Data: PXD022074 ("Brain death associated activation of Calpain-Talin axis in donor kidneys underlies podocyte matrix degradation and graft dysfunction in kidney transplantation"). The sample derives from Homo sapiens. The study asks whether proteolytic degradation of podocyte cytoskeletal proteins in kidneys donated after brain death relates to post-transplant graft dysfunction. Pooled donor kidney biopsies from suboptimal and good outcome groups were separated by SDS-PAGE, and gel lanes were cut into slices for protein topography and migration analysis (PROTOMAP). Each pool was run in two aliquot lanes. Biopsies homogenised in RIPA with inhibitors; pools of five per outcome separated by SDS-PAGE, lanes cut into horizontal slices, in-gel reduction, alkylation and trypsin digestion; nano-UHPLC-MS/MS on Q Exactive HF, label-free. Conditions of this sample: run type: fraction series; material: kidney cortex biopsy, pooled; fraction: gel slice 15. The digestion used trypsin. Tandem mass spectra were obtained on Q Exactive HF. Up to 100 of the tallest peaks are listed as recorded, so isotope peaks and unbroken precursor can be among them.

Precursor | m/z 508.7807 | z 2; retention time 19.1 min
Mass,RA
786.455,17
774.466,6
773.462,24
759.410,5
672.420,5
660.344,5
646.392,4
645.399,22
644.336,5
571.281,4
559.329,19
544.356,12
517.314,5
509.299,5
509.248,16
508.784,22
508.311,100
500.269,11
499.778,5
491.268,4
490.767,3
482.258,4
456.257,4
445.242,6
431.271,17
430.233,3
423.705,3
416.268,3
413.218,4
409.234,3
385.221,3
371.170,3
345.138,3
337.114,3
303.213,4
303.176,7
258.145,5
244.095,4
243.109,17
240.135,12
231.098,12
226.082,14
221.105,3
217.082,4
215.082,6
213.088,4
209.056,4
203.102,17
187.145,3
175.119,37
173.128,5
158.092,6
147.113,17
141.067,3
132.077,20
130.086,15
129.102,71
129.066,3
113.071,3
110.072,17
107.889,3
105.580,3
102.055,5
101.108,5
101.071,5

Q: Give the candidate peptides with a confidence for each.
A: TENLKQQR
Confidence: 90%

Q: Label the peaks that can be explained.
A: y1 at 175.119 | y4 at 559.329 | y6 at 786.455 | a2 at 203.102 | b2 at 231.098 | prec-NH3++ at 500.269 | y2 at 303.176 | y1-NH3 at 158.092 | y5 at 672.420 | immonium E at 102.055 | prec-H2O++ at 499.778 | immonium K at 101.108 | immonium Q at 101.071 | b2-H2O at 213.088 | b3 at 345.138 | y6-NH3++ at 385.221

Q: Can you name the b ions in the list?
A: b2 and b3.